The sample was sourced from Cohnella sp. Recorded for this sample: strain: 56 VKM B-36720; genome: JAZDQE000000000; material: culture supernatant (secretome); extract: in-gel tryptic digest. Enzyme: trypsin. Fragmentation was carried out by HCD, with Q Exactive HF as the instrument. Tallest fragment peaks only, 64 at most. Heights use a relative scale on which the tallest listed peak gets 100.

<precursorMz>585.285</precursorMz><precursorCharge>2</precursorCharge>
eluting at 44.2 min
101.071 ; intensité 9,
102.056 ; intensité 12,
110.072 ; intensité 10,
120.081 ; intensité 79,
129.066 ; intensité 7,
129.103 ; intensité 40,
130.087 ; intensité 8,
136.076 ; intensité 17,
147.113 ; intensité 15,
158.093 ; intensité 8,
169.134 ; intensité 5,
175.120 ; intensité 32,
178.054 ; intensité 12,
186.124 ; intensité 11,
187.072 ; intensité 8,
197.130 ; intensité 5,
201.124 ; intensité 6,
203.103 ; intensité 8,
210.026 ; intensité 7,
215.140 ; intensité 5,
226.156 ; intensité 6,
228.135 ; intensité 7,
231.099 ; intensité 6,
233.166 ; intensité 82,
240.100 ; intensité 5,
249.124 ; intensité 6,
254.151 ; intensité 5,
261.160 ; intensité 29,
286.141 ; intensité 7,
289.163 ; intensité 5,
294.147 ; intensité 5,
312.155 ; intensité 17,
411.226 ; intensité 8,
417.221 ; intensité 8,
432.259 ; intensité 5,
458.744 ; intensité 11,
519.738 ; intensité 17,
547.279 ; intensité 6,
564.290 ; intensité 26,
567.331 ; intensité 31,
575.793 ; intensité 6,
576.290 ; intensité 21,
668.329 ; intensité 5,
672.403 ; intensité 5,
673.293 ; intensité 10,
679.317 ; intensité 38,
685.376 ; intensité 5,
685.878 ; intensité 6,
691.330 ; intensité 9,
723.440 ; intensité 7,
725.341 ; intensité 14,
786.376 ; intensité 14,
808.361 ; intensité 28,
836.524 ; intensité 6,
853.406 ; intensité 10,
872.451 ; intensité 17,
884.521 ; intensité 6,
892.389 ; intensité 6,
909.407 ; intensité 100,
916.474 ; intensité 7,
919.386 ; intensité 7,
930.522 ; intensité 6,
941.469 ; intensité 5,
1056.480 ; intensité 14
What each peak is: 909.41 (y7) | 233.17 (a2) | 120.08 (Imm-F) | 679.32 (y5) | 175.12 (y1) | 261.16 (b2) | 808.36 (y6) | 564.29 (y4) | 519.74 (y8-H2O 2+) | 1056.48 (y8) | 102.06 (Imm-E) | 101.07 (Imm-Q) | 158.09 (y1-NH3) | 417.22 (y3) | 203.10 (int(TE-CO)) | 892.39 (y7-NH3) | 249.12 (int(FT)) | 231.10 (int(TE)) | 289.16 (y2)
Putative peptide: LFTEDFQNR
Certainty: 0.99
Modified residues: none
Bonds covered: 8 of 8
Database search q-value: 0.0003
Observed mass: 1168.555 Da
Residues the ladder does not order: none